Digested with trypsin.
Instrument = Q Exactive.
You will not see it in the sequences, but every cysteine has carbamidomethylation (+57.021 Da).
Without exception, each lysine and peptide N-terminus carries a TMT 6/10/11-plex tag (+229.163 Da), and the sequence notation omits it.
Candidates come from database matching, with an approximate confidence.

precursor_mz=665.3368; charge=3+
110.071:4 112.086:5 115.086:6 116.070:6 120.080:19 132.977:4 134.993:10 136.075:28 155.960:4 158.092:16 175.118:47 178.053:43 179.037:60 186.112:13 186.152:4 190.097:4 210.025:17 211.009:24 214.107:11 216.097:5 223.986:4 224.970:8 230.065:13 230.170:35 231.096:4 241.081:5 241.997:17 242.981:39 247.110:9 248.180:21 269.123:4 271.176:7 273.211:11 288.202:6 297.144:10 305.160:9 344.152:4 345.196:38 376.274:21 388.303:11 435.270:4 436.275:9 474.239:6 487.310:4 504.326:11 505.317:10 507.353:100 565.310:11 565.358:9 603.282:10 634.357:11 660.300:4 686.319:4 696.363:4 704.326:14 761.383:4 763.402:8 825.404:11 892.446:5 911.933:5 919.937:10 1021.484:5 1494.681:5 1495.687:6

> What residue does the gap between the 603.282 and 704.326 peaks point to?
The gap comes to 101.044. The residue that fits is threonine (T), residue mass 101.048.

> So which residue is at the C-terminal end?
Lysine, i.e. K.

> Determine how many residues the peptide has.
A total of 12 residues.

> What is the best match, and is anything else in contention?
- N[Deamidated]EETLREEEEEK: 0.99

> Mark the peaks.
112.09: R-NH3 immonium; 230.17: tag ion; 345.20: b1; 376.27: y1; 474.24: b2; 487.31: y2-H2O; 505.32: y2; 603.28: b3; 634.36: y3; 686.32: b4-H2O; 696.36: y9^2; 704.33: b4; 763.40: y4; 825.40: y11^2; 892.45: y5; 1021.48: y6

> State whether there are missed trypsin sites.
Yes, 1: after R6.